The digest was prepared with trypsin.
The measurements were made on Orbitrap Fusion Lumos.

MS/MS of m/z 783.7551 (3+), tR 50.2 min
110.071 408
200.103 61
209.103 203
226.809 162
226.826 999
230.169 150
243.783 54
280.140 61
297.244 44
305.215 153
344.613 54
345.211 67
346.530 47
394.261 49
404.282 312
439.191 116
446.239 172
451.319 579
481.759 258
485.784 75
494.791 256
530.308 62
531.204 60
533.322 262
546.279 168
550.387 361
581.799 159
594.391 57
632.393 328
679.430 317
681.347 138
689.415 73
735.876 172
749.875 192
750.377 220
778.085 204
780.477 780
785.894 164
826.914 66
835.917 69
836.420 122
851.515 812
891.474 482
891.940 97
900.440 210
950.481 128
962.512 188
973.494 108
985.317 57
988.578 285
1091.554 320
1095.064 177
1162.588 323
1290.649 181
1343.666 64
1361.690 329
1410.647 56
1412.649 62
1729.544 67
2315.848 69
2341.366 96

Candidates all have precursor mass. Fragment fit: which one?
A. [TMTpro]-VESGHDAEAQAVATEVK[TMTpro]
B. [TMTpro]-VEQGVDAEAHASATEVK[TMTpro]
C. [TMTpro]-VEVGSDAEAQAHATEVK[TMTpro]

C. Tally of matched b and y ions: 11 for A, 11 for B and 22 for C.

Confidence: very strong
Fragment matches: imm(H) (110.071), internal AQ (200.103), internal AH (209.103), internal AHA (280.140), whole tag (305.215), b_1 (404.282), internal HATE (439.191), y_1 (451.319), y_6-H2O^2+ (485.784), y_6^2+ (494.791), y_7^2+ (530.308), b_2 (533.322), y_2 (550.387), b_3 (632.393), y_3 (679.430), b_4 (689.415), b_12^2+ (749.875), b_12^2+ 13C (750.377), p-NH3^3+ (778.085), y_4 (780.477), b_14-H2O^2+ (826.914), b_14^2+ (835.917), b_14^2+ 13C (836.420), y_5 (851.515), b_6 (891.474), b_15^2+ (900.440), b_7 (962.512), y_16^2+ (973.494), y_6 (988.578), b_8 (1091.554), b_9 (1162.588), b_10 (1290.649), b_11-H2O (1343.666), b_11 (1361.690)